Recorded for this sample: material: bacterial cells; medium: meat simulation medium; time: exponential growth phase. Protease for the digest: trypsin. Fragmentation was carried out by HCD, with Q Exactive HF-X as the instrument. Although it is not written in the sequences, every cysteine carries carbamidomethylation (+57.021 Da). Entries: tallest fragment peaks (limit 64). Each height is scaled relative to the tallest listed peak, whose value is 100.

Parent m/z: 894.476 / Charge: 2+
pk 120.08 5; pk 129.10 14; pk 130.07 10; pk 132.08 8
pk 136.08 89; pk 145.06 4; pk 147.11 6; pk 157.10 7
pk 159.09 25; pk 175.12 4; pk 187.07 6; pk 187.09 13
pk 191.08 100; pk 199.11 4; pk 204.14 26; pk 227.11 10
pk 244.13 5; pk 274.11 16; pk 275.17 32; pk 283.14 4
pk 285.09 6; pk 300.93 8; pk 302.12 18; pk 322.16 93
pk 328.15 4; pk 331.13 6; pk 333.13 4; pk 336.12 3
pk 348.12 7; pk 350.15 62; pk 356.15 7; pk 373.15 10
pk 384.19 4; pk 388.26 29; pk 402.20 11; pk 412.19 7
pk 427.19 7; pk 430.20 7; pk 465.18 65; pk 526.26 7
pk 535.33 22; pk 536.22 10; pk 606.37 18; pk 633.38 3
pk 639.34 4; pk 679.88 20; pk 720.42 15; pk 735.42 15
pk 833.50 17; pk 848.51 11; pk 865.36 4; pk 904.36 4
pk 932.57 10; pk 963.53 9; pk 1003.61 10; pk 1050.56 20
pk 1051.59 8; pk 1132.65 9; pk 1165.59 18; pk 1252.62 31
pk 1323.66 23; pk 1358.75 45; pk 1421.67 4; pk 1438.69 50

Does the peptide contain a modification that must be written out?
The answer is no.

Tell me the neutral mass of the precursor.
1786.937 Da, found by subtracting 1.00728 from the m/z and multiplying the difference by 2.

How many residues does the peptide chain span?
17 residues.

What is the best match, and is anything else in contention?
GVSGEPEEAVISTMLLR
Estimated confidence: 99%
Other candidates: none found

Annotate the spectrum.
y12	1358.75
y12^2	679.88
y7	833.50
y6	720.42
a2	129.10
a5	402.20
y9	1003.61
y8	932.57
y10	1132.65
b5	430.20
b5-H2O	412.19
b2	157.10
b3	244.13
b4-H2O	283.14
y1	175.12
y5	633.38
Probably mixed in: YWDASDSDIEAFLAGK, charge 2, m/z 894.42; its peaks: y1 147.11, y2 204.14, y3 275.17, b2 350.15, y4 388.26, b3 465.18, y5 535.33, b4 536.22, y6 606.37, y7 735.42, y9 963.53, y10 1050.56, y11 1165.59, y12 1252.62, y13 1323.66, y14 1438.69